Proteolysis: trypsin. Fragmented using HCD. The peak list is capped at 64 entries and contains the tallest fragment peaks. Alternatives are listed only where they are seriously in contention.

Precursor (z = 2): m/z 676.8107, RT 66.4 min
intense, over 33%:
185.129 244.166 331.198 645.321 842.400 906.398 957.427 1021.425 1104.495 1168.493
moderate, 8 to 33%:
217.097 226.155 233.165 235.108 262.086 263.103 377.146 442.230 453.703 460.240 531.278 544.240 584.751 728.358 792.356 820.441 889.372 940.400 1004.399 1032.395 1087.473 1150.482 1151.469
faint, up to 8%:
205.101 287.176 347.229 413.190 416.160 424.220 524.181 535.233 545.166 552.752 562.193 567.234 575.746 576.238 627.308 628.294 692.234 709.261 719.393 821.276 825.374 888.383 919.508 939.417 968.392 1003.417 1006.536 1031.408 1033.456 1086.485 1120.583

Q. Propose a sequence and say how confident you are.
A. AIFDNM(ox)NAESPK
Estimated confidence: confident

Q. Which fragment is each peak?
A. 244.17 y2 +PK, 331.20 y3 +S, 460.24 y4 +E, 531.28 y5 +A, 645.32 y6 +N, 792.36 y7 +M(ox), 906.40 y8 +N, 453.70 y8^2+, 1021.43 y9 +D, 1168.49 y10 +F, 584.75 y10^2+, 185.13 b2 +AI, 226.16 y2-H2O, 442.23 y4-H2O, 627.31 y6-H2O, 628.29 y6-NH3, 728.36 y7-CH4SO, 842.40 y8-CH4SO, 888.38 y8-H2O, 889.37 y8-NH3, 957.43 y9-CH4SO, 1003.42 y9-H2O, 1104.50 y10-CH4SO, 1150.48 y10-H2O, 1151.47 y10-NH3, 552.75 y10-CH4SO^2+, 575.75 y10-H2O^2+, 576.24 y10-NH3^2+, 544.24 b5-NH3, 235.11 int(FD-CO), 262.09 int(NM(ox)), 263.10 int(FD), 377.15 int(FDN), 524.18 int(FDNM(ox))

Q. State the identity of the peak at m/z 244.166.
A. m/z 244.166 corresponds to y2, i.e. the last 2 residues (PK), charge 1+.

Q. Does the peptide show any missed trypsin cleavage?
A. No missed cleavages.

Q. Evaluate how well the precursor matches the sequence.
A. Theoretical m/z = 676.8112, thus error = -0.7 ppm.

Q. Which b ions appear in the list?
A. b2.